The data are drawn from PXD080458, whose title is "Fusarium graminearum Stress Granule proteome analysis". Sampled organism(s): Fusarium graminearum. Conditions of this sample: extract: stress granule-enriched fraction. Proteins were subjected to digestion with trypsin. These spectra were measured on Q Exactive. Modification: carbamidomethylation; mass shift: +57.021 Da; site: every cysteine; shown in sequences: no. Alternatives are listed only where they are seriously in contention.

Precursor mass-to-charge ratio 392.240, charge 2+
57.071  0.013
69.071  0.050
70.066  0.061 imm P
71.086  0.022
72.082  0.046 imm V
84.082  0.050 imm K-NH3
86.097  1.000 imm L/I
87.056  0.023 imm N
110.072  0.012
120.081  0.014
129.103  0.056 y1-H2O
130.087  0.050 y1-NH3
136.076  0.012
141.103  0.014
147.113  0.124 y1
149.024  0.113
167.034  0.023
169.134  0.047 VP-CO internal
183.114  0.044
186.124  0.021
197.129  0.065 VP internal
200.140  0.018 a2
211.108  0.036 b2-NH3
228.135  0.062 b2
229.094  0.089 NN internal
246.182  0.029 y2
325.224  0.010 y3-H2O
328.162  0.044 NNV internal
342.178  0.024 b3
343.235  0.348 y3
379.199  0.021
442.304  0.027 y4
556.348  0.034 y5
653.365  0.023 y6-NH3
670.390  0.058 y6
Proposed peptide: INNVPVK
ID confidence: 99%
Other possibilities: none in contention
PTMs: none | Elemental formula: C35H62N10O10 | Theoretical neutral mass: 782.4650 Da | Share of listed intensity explained: 87% | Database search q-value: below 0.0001 | From protein: NmrA-like domain-containing protein (FUG_LOCUS145054, A0A4V6J7E9) | Residues: 259-265 | Stretches of unproven order: none